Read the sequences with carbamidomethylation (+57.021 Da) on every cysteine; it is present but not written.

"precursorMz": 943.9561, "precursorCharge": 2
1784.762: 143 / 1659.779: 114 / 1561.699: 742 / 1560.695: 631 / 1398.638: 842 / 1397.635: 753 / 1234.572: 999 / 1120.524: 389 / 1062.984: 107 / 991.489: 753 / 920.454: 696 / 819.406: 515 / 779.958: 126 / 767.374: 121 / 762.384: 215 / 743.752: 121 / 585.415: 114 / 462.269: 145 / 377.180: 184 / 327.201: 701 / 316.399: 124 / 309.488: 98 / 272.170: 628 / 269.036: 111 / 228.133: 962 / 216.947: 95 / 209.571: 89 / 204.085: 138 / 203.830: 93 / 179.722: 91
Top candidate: unknown

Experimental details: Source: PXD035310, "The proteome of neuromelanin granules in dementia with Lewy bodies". The specimen is from Homo sapiens. The protease used was trypsin. Instrument: Orbitrap Fusion Lumos; fragmentation: HCD.